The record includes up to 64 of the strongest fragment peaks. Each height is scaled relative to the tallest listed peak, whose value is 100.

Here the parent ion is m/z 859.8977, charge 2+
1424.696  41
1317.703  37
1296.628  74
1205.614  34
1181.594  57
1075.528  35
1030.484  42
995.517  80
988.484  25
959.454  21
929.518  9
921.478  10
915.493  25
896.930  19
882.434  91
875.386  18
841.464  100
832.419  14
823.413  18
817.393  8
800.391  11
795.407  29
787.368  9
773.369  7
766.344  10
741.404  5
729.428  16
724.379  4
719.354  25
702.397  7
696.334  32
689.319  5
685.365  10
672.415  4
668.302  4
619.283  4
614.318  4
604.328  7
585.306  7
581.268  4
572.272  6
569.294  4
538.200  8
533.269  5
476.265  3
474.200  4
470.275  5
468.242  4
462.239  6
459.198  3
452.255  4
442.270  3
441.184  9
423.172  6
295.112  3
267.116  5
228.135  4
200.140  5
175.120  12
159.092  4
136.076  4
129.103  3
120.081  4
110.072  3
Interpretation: M[+15.9949]FQDWLSVYATADR 0.99
Elemental formula: C77H111N19O24S
Monoisotopic mass: 1717.7770 Da
Mass error: +2.2 ppm
Share of listed intensity explained: 44%
Cleavages seen: 10 of 13
Protein: Nuclear factor NF7 (BN1205_002980, B9QD54)
Position in protein: 48-61
Species: Toxoplasma gondii
Neutral mass: 1717.781 Da
Order not fixed by the main ion series: M1-F2, T11-D13
Fragment annotation: F immonium 120.081 | Y immonium 136.076 | W immonium 159.092 | y1 175.120 | a2 267.116 | b2 295.112 | b3 423.172 | y4 462.239 | b4-CH4SO 474.200 | y5 533.269 | b4 538.200 | y6 696.334 | b6-CH4SO 773.369 | y7 795.407 | y8 882.434 | y9 995.517 | y10 1181.594 | y11 1296.628 | y12 1424.696
Further peaks fit a co-eluting peptide: YTEHSTVGLAQQWDQLDQLGMR (3+, m/z 859.41): y4 476.265 | y5 604.328 | y6 719.354 | b9 988.484 | y9 1075.528

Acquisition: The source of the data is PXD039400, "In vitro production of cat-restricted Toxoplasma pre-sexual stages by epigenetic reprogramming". The study's record names Homo sapiens and Toxoplasma gondii RH. Sample details: strain: RH AP2XII-1 mAID / AP2XI-2 mAID; material: infected human foreskin fibroblast cells; genotype: AP2XII-1 and AP2XI-2 conditional double knockdown (auxin-inducible degron); treatment: indole-3-acetic acid (AP2 depletion); time: 48 h; medium: DMEM with 10% fetal bovine serum. Digested with trypsin. The peptides were measured on Q Exactive HF.